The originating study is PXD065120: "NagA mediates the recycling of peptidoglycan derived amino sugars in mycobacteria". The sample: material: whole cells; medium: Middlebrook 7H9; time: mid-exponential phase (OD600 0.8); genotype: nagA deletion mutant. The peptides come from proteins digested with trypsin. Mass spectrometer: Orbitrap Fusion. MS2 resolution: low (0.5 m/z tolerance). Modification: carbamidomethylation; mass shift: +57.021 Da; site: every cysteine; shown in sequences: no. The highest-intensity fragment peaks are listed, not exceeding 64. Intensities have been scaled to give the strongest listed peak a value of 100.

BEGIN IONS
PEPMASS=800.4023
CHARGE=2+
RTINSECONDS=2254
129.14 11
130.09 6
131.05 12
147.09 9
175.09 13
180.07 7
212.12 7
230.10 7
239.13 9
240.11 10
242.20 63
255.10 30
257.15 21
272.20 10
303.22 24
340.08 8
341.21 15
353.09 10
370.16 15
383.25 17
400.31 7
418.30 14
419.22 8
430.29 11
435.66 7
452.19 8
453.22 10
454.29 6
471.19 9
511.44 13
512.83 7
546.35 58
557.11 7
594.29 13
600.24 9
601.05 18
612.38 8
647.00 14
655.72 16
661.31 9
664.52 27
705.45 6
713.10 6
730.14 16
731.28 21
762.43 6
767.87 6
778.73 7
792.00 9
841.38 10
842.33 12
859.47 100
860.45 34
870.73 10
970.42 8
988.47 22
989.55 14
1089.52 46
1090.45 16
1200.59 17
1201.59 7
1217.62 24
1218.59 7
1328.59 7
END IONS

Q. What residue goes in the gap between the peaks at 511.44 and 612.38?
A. The peaks are 100.94 apart, matching threonine (T) with residue mass 101.05.

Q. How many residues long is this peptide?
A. Length: 14 residues.

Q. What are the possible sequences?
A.
#1 (+42.01)-VLQQTEPTDGADRK - firm, 99%

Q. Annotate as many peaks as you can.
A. y1 at 147.09, y2 at 303.22, y3 at 418.30, y5 at 546.35, y6 at 661.31, y7 at 762.43, y8 at 859.47, y8++ at 430.29, y9 at 988.47, y10 at 1089.52, y11 at 1217.62, y13++ at 730.14, b2 at 255.10, b3 at 383.25, b4 at 511.44, b5 at 612.38, y1-H2O at 129.14, y3-H2O at 400.31, y4-H2O at 471.19, y9-H2O at 970.42, y11-NH3 at 1200.59, y12-NH3 at 1328.59, y12-H2O++ at 664.52, b5-H2O at 594.29, y8 M+1 at 860.45, y9 M+1 at 989.55, y10 M+1 at 1090.45, y11-NH3 M+1 at 1201.59, y11 M+1 at 1218.59

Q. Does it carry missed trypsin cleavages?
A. 1 in total, after R13.

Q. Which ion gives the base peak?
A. The signal at m/z 859.47 is annotated y8: the last 8 residues (PTDGADRK), charge 1+.

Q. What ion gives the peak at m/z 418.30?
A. m/z 418.30 is due to y3, that is, the last 3 residues (DRK), charge 1+.